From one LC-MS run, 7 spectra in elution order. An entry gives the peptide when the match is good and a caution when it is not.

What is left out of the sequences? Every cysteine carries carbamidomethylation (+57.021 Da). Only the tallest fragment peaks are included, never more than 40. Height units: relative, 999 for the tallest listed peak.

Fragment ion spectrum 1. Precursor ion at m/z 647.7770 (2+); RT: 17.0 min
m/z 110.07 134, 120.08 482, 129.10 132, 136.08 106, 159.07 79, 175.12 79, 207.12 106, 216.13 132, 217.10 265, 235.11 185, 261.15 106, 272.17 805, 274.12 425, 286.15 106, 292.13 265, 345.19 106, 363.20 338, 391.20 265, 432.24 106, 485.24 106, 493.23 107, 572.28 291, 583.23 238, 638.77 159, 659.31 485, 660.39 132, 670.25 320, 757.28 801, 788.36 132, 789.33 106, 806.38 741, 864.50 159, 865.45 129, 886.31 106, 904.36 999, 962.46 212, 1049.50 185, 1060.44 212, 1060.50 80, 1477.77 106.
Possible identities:
1) FSGVFSSSGS(+79.97)PR: 0.95
Modified residues: phosphorylation on S10; Formula: C53H80N15O21P; Theoretical neutral mass: 1293.5391 Da; Backbone bonds with an ion: 8 of 11; Precursor neutral mass: 1293.539 Da
Ions assigned:
m/z 110.07 134 [unknown], 120.08 482 [imm. F], 129.10 132 [unknown], 136.08 106 [unknown], 159.07 79 [unknown], 175.12 79 [y1], 207.12 106 [unknown], 216.13 132 [unknown], 217.10 265 [b2-H2O], 235.11 185 [b2], 261.15 106 [unknown], 272.17 805 [y2], 274.12 425 [b3-H2O], 286.15 106 [unknown], 292.13 265 [b3], 345.19 106 [unknown], 363.20 338 [unknown], 391.20 265 [b4], 432.24 106 [unknown], 485.24 106 [y5-H3PO4], 493.23 107 [unknown], 572.28 291 [y6-H3PO4], 583.23 238 [y5], 638.77 159 [prec-H2O^2], 659.31 485 [y7-H3PO4], 660.39 132 [unknown], 670.25 320 [y6], 757.28 801 [y7], 788.36 132 [unknown], 789.33 106 [unknown], 806.38 741 [y8-H3PO4], 864.50 159 [unknown], 865.45 129 [unknown], 886.31 106 [unknown], 904.36 999 [y8], 962.46 212 [y10-H3PO4], 1049.50 185 [y11-H3PO4], 1060.44 212 [y10], 1060.50 80 [unknown], 1477.77 106 [unknown].

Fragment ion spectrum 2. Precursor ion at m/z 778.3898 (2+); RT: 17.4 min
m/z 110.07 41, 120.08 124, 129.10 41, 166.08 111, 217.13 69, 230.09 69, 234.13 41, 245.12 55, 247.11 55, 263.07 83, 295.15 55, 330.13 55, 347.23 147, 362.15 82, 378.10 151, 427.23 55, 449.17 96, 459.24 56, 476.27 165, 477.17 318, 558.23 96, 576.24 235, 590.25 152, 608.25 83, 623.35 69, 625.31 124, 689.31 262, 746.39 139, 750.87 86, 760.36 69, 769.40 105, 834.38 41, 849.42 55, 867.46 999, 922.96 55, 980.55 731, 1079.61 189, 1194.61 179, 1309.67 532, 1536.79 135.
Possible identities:
1) VM(+15.99)DDVLPFFESLK: 0.99
Modified residues: oxidation on M2; Formula: C72H110N14O22S; Theoretical neutral mass: 1554.7640 Da; Backbone bonds with an ion: 6 of 12; Precursor neutral mass: 1554.765 Da
Ions assigned:
m/z 110.07 41 [unknown], 120.08 124 [imm. F], 129.10 41 [y1-H2O], 166.08 111 [unknown], 217.13 69 [unknown], 230.09 69 [unknown], 234.13 41 [unknown], 245.12 55 [unknown], 247.11 55 [b2], 263.07 83 [int. M(+15.99)D], 295.15 55 [unknown], 330.13 55 [unknown], 347.23 147 [y3], 362.15 82 [unknown], 378.10 151 [int. M(+15.99)DD], 427.23 55 [unknown], 449.17 96 [a4], 459.24 56 [y4-NH3], 476.27 165 [y4], 477.17 318 [b4], 558.23 96 [b5-H2O], 576.24 235 [b5], 590.25 152 [unknown], 608.25 83 [unknown], 623.35 69 [unknown], 625.31 124 [unknown], 689.31 262 [b6], 746.39 139 [prec-CH4SO^2], 750.87 86 [unknown], 760.36 69 [unknown], 769.40 105 [prec-H2O^2], 834.38 41 [unknown], 849.42 55 [unknown], 867.46 999 [y7], 922.96 55 [unknown], 980.55 731 [y8], 1079.61 189 [y9], 1194.61 179 [unknown], 1309.67 532 [y11], 1536.79 135 [unknown].

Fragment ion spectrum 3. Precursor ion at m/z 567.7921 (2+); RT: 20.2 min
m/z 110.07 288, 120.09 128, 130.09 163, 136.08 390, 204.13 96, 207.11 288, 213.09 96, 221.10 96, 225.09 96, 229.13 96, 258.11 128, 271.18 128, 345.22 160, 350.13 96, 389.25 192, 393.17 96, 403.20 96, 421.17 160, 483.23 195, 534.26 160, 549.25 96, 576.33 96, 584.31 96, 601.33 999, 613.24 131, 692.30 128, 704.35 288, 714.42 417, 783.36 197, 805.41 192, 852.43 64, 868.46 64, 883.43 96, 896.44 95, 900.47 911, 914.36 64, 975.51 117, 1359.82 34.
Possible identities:
1) AYGELPDTLR: 0.90
Modified residues: none; Formula: C50H79N13O17; Theoretical neutral mass: 1133.5717 Da; Backbone bonds with an ion: 4 of 9; Precursor neutral mass: 1133.570 Da
Ions assigned:
m/z 110.07 288 [unknown], 120.09 128 [unknown], 130.09 163 [unknown], 136.08 390 [imm. Y], 204.13 96 [unknown], 207.11 288 [a2], 213.09 96 [int. PD], 221.10 96 [unknown], 225.09 96 [unknown], 229.13 96 [unknown], 258.11 128 [unknown], 271.18 128 [y2-NH3], 345.22 160 [unknown], 350.13 96 [int. YGE], 389.25 192 [y3], 393.17 96 [unknown], 403.20 96 [unknown], 421.17 160 [b4], 483.23 195 [unknown], 534.26 160 [b5], 549.25 96 [unknown], 576.33 96 [unknown], 584.31 96 [y5-NH3], 601.33 999 [y5], 613.24 131 [unknown], 692.30 128 [unknown], 704.35 288 [unknown], 714.42 417 [y6], 783.36 197 [unknown], 805.41 192 [unknown], 852.43 64 [unknown], 868.46 64 [unknown], 883.43 96 [unknown], 896.44 95 [unknown], 900.47 911 [y8], 914.36 64 [unknown], 975.51 117 [unknown], 1359.82 34 [unknown].
Probable co-eluting peptide: DAAM(+15.99)HALGLTGDQTVGK [z=3] - y2 204.13, b3 258.11, b6 613.24, y7 704.35, y10 975.51

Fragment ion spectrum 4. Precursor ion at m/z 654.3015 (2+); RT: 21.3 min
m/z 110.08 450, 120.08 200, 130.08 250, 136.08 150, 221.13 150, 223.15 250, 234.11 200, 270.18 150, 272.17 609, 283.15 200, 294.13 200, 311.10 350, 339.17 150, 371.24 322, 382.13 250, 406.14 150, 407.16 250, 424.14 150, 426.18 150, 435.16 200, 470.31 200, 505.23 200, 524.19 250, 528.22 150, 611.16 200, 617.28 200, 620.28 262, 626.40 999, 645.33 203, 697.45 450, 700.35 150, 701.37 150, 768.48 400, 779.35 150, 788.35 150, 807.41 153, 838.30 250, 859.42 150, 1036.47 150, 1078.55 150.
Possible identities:
1) (+42.01)-ASS(+79.97)GDAAGVVVPR: 0.60
2) (+42.01)-AS(+79.97)SGDAAGVVVPR: 0.35
The site of the modification is ambiguous.
Precursor neutral mass: 1306.588 Da
Ions assigned, taking the likeliest candidate:
m/z 110.08 450 [unknown], 120.08 200 [unknown], 130.08 250 [unknown], 136.08 150 [unknown], 221.13 150 [unknown], 223.15 250 [unknown], 234.11 200 [unknown], 270.18 150 [unknown], 272.17 609 [y2], 283.15 200 [unknown], 294.13 200 [unknown], 311.10 350 [unknown], 339.17 150 [unknown], 371.24 322 [y3], 382.13 250 [unknown], 406.14 150 [unknown], 407.16 250 [unknown], 424.14 150 [unknown], 426.18 150 [unknown], 435.16 200 [unknown], 470.31 200 [y4], 505.23 200 [unknown], 524.19 250 [unknown], 528.22 150 [unknown], 611.16 200 [b6], 617.28 200 [unknown], 620.28 262 [unknown], 626.40 999 [y6], 645.33 203 [unknown], 697.45 450 [unknown], 700.35 150 [unknown], 701.37 150 [unknown], 768.48 400 [y8], 779.35 150 [unknown], 788.35 150 [unknown], 807.41 153 [unknown], 838.30 250 [b9], 859.42 150 [unknown], 1036.47 150 [unknown], 1078.55 150 [unknown].

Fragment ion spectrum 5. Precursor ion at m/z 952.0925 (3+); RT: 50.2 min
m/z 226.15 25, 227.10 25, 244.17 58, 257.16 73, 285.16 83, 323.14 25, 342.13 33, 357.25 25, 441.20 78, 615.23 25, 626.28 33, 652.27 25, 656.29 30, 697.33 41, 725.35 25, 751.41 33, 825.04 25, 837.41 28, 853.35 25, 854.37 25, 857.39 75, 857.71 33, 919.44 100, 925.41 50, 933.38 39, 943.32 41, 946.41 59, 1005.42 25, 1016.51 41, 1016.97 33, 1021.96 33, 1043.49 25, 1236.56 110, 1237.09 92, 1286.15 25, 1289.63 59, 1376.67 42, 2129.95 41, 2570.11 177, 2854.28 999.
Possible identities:
1) VGQPDEVSFS(+79.97)GASHSPNVYSQEDLPK: 0.40
2) VGQPDEVSFSGAS(+79.97)HSPNVYSQEDLPK: 0.35
3) VGQPDEVS(+79.97)FSGASHSPNVYSQEDLPK: 0.10
4) VGQPDEVSFSGASHS(+79.97)PNVYSQEDLPK: 0.05
The site of the modification is ambiguous.
Precursor neutral mass: 2853.256 Da
Ions assigned, taking the likeliest candidate:
m/z 226.15 25 [unknown], 227.10 25 [unknown], 244.17 58 [y2], 257.16 73 [a3], 285.16 83 [b3], 323.14 25 [unknown], 342.13 33 [unknown], 357.25 25 [y3], 441.20 78 [int. PDEV], 615.23 25 [unknown], 626.28 33 [b6], 652.27 25 [unknown], 656.29 30 [unknown], 697.33 41 [unknown], 725.35 25 [b7], 751.41 33 [unknown], 825.04 25 [unknown], 837.41 28 [unknown], 853.35 25 [unknown], 854.37 25 [unknown], 857.39 75 [unknown], 857.71 33 [unknown], 919.44 100 [prec-H3PO4^3], 925.41 50 [unknown], 933.38 39 [unknown], 943.32 41 [unknown], 946.41 59 [prec-NH3^3], 1005.42 25 [unknown], 1016.51 41 [unknown], 1016.97 33 [unknown], 1021.96 33 [y18^2], 1043.49 25 [unknown], 1236.56 110 [y23-H3PO4^2], 1237.09 92 [unknown], 1286.15 25 [unknown], 1289.63 59 [y11], 1376.67 42 [y12], 2129.95 41 [y19], 2570.11 177 [y23], 2854.28 999 [prec].

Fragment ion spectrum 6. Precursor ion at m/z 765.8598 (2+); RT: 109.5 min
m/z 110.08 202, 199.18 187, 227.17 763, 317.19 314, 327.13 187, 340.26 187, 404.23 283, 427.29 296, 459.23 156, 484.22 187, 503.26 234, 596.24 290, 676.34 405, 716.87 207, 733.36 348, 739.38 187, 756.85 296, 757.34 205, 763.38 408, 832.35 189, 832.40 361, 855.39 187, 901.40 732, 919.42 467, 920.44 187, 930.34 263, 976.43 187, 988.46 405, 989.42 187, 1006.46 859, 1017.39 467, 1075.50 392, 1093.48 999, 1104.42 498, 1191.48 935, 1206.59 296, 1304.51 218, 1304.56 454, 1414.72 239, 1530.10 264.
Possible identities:
1) LLLSSSS(+79.97)SSANSAAR: 0.85
2) LLLSSSSS(+79.97)SANSAAR: 0.15
The site of the modification is ambiguous.
Modified residues: phosphorylation on S7; Formula: C58H104N19O27P; Theoretical neutral mass: 1529.7087 Da; Backbone bonds with an ion: 8 of 14; Precursor neutral mass: 1529.705 Da
Ions assigned, taking the likeliest candidate:
m/z 110.08 202 [unknown], 199.18 187 [a2], 227.17 763 [b2], 317.19 314 [y3], 327.13 187 [unknown], 340.26 187 [b3], 404.23 283 [y4], 427.29 296 [b4], 459.23 156 [unknown], 484.22 187 [unknown], 503.26 234 [unknown], 596.24 290 [y12^2], 676.34 405 [y7], 716.87 207 [prec-H3PO4^2], 733.36 348 [unknown], 739.38 187 [unknown], 756.85 296 [prec-H2O^2], 757.34 205 [prec-NH3^2], 763.38 408 [y8], 832.35 189 [unknown], 832.40 361 [y9-H3PO4], 855.39 187 [b8], 901.40 732 [unknown], 919.42 467 [y10-H3PO4], 920.44 187 [unknown], 930.34 263 [unknown], 976.43 187 [unknown], 988.46 405 [unknown], 989.42 187 [unknown], 1006.46 859 [y11-H3PO4], 1017.39 467 [y10], 1075.50 392 [unknown], 1093.48 999 [y12-H3PO4], 1104.42 498 [y11], 1191.48 935 [y12], 1206.59 296 [y13-H3PO4], 1304.51 218 [unknown], 1304.56 454 [y13], 1414.72 239 [unknown], 1530.10 264 [unknown].

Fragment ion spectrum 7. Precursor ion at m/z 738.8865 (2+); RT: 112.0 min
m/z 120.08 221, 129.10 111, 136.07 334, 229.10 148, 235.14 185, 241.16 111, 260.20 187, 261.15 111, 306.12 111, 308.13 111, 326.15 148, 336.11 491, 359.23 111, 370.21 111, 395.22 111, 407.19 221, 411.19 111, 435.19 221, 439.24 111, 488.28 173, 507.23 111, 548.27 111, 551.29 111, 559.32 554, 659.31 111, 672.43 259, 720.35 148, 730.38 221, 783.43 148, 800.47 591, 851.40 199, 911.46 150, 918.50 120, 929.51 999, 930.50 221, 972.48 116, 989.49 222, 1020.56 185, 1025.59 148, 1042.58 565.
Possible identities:
1) GDYVLEQLANNLK: 0.99
Modified residues: none; Formula: C65H105N17O22; Theoretical neutral mass: 1475.7620 Da; Backbone bonds with an ion: 7 of 12; Precursor neutral mass: 1475.758 Da
Ions assigned:
m/z 120.08 221 [unknown], 129.10 111 [unknown], 136.07 334 [imm. Y], 229.10 148 [unknown], 235.14 185 [unknown], 241.16 111 [unknown], 260.20 187 [y2], 261.15 111 [unknown], 306.12 111 [unknown], 308.13 111 [a3], 326.15 148 [unknown], 336.11 491 [b3], 359.23 111 [unknown], 370.21 111 [unknown], 395.22 111 [unknown], 407.19 221 [a4], 411.19 111 [unknown], 435.19 221 [b4], 439.24 111 [unknown], 488.28 173 [y4], 507.23 111 [unknown], 548.27 111 [b5], 551.29 111 [unknown], 559.32 554 [y5], 659.31 111 [b6-H2O], 672.43 259 [unknown], 720.35 148 [unknown], 730.38 221 [prec-NH3^2], 783.43 148 [y7-NH3], 800.47 591 [y7], 851.40 199 [unknown], 911.46 150 [unknown], 918.50 120 [unknown], 929.51 999 [y8], 930.50 221 [unknown], 972.48 116 [b9-NH3], 989.49 222 [b9], 1020.56 185 [unknown], 1025.59 148 [unknown], 1042.58 565 [y9].

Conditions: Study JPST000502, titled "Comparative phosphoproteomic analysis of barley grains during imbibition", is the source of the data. The study asks how after-ripening, which reduces grain dormancy, changes phosphosignaling in barley embryos during water imbibition. Freshly harvested and after-ripened half-grains were imbibed for 0, 1, 3 and 10 h, and the phosphoproteomes of the dissected embryos were compared. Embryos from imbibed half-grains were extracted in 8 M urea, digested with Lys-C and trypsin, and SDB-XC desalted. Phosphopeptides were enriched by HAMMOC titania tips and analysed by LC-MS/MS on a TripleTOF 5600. The sample: organism: Hordeum vulgare; strain: Golden Promise; material: embryo; extract: phosphopeptide enrichment (HAMMOC, titania). Enzyme used for proteolysis: trypsin. Instrument used: TripleTOF 5600.